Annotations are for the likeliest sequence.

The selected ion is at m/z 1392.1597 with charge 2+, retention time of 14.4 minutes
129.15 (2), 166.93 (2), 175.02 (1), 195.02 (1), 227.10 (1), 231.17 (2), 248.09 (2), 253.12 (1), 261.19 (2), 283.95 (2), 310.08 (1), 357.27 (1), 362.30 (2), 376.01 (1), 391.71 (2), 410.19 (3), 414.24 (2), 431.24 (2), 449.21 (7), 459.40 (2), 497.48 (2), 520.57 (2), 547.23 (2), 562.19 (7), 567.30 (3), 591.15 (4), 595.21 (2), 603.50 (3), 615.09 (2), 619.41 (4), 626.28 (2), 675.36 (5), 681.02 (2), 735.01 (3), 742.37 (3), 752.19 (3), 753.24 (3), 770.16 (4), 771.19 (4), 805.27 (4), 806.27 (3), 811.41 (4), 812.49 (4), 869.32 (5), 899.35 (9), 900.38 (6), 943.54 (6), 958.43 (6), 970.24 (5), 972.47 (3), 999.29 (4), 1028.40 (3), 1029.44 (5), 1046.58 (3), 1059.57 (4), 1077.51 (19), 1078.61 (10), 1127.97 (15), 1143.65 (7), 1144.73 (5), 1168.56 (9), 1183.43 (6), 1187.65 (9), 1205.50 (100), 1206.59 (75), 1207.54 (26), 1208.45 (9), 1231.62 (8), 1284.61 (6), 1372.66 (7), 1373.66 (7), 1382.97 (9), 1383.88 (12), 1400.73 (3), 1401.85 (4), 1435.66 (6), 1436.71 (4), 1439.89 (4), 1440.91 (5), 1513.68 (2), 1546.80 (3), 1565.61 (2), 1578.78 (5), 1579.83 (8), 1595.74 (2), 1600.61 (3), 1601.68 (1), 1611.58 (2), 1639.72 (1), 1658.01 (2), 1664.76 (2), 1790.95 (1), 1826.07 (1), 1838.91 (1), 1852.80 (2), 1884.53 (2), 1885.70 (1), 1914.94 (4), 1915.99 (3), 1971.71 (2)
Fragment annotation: {"449.21": "y5", "562.19": "y6", "675.36": "y7", "899.35": "y9", "1513.68": "y14", "1600.61": "y15", "1914.94": "y18", "1231.62": "y23 2+", "770.16": "b7", "869.32": "b8", "970.24": "b9", "1183.43": "b11", "1971.71": "b18", "615.09": "b6-H2O", "752.19": "b7-H2O", "742.37": "a7", "1382.97": "precursor-H2O 2+", "1383.88": "precursor-NH3 2+", "900.38": "y9 isotope", "1601.68": "y15 isotope", "1915.99": "y18 isotope"}
Best candidate: YSAHSSHVTNVSFTHNDSHLISTGGK - secure
Modifications: none; Chemical formula: C119H179N37O41; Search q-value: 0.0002; Protein match: Echinoderm microtubule-associated protein-like 4 (Eml4, Q3UMY5); Protein positions: 841-866; Precursor neutral mass: 2782.305 Da

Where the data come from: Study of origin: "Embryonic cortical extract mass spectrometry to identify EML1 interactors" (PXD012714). Species sampled: Mus musculus. Cleaved with trypsin. The measurements used Orbitrap Fusion as the mass spectrometer and HCD for fragmentation. Fragments were measured at unit resolution, so match them within 0.5 m/z.